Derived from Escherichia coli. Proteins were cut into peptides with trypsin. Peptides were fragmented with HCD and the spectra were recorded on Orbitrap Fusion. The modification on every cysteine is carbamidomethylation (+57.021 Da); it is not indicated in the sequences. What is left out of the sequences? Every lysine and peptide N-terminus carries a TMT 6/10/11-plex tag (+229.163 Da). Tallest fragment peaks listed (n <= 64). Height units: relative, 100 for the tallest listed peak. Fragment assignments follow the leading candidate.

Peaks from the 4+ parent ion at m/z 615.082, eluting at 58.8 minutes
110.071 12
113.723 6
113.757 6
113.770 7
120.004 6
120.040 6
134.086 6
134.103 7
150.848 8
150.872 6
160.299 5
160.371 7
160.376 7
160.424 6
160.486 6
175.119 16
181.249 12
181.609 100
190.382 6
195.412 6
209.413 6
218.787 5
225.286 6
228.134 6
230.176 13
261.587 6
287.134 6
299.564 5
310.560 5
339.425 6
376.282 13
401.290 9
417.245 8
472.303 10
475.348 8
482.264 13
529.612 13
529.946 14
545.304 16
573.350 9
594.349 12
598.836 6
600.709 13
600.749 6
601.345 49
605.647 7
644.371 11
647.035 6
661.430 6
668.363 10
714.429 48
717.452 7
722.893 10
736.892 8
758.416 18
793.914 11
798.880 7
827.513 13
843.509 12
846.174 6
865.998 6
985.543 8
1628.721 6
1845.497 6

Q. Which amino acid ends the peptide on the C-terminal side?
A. Arginine (R).

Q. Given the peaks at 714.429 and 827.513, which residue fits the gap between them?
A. Gap 113.084: leucine or isoleucine (L/I), residue mass 113.084.

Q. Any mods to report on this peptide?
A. None to report.

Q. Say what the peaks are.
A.
mz,ion
175.119,y1 +R
417.245,y3 +LE
545.304,y4 +Q
644.371,y5 +V
758.416,y6 +N
985.543,y8 +NL
472.303,b2 +LE
601.345,b3 +E
714.429,b4 +I
827.513,b5 +I
668.363,b10^2
736.892,b11^2 +H
793.914,b12^2 +N
529.612,b12^3
287.134,y2-17
573.350,a3
110.071,H immonium
529.946,b12^3 M+1

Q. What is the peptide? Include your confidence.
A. {"LEEIIQAHDGHNLNVQLER": "very high, 99%"}

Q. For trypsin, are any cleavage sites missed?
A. No, none.

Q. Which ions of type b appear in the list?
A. b2, b3, b4, b5, b10, b11 and b12.

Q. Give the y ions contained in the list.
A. y1, y3, y4, y5, y6 and y8.